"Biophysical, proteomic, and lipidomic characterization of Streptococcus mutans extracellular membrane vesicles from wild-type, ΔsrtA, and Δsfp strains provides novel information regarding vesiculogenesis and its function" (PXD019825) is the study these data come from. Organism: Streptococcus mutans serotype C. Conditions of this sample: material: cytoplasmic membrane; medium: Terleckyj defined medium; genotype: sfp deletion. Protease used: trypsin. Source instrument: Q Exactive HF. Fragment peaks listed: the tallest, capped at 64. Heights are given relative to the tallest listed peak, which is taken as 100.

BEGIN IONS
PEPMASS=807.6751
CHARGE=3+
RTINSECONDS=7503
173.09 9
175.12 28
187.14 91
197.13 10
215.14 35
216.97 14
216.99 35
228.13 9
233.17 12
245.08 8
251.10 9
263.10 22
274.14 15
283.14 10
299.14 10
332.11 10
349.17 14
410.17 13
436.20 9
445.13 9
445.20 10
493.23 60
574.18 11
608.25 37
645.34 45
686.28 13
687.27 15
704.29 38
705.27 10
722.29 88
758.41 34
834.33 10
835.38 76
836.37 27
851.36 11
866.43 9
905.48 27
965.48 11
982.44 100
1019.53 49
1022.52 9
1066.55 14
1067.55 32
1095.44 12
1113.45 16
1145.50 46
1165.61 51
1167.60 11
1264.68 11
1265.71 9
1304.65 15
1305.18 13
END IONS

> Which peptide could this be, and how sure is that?
QMSDELFFDYYFINDGSSDK 99%

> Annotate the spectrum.
228.13 -> int(IN), 245.08 -> int(DE), 263.10 -> int(FD), 332.11 -> int(SDE), 349.17 -> y3, 410.17 -> int(FFD), 436.20 -> y4, 445.13 -> b4-17, 493.23 -> y5, 574.18 -> b5-17, 608.25 -> y6, 686.28 -> b6-18, 687.27 -> b6-17, 704.29 -> b6, 705.27 -> y7-17, 722.29 -> y7, 834.33 -> b7-17, 835.38 -> y8, 851.36 -> b7, 982.44 -> y9, 1095.44 -> b9-18, 1113.45 -> b9, 1145.50 -> y10